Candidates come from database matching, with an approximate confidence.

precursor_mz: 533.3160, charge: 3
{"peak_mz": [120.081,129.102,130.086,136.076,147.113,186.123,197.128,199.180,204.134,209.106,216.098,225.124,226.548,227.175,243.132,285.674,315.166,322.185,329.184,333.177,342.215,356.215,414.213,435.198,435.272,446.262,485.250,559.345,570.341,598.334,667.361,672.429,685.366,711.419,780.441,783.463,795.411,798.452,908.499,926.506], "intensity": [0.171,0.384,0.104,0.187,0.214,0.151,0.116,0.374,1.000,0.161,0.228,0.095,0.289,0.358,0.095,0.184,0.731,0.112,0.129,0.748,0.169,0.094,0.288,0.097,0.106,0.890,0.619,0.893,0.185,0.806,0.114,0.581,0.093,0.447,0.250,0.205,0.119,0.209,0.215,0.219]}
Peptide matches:
* LYHALLSQLLIEGK	confident
Modifications: none | Chemical formula: C75H124N18O20 | Precursor error: +1.4 ppm | Bond coverage: 11 of 13 | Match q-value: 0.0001 | Protein match: Redox-sensing transcriptional repressor Rex (rex, H9UBT4) | Protein positions: 22-35 | Neutral mass: 1596.926 Da | Order taken from the database: L1-H3
Peak assignments: y2 (204.134), y5 (559.345), y4 (446.262), b5 (598.334), y3 (333.177), y3-H2O (315.166), b4 (485.250), y6 (672.429), b6 (711.419), y1-H2O (129.102), int LL-CO (199.180), int LL (227.175), b3 (414.213), b7-H2O (780.441), int SQ (216.098), b8 (926.506), b8-H2O (908.499), y1 (147.113), b7 (798.452), y7-NH3 (783.463), Imm-Y (136.076), a5 (570.341), y2-H2O (186.123), int LSQ (329.184), int HAL (322.185), int HALL (435.272), y1-NH3 (130.086), b4 2+ (243.132), b6 2+ (356.215)

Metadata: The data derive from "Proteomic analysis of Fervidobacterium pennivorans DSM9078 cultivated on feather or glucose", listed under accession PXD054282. Sample organism: Fervidobacterium pennivorans DSM 9078. For digestion, trypsin was used. These spectra were measured on Orbitrap Exploris 480.